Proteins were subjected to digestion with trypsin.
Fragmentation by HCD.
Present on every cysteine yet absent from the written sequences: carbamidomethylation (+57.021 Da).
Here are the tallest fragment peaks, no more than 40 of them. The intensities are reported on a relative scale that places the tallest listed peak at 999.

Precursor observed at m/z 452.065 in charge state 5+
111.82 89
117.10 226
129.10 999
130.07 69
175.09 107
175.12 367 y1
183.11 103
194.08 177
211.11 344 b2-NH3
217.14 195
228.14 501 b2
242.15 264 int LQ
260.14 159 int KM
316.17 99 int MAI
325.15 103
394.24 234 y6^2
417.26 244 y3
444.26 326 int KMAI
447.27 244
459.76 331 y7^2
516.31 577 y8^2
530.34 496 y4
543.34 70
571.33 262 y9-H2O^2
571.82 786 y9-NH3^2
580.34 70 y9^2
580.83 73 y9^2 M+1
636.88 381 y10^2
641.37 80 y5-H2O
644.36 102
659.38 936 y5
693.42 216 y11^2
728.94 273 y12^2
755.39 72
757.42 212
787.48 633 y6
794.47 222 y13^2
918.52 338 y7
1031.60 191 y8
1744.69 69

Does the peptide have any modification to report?
No modifications to list.

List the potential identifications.
1) VQVDVKMAILQIMKELNKR, probability 0.99

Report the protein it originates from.
Transcription intermediary factor 1-beta (TRIM28, Q13263), residues 291 to 309.

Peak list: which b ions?
b2.

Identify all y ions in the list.
y1, y3, y4, y5, y6, y7, y8, y9, y10, y11, y12 and y13.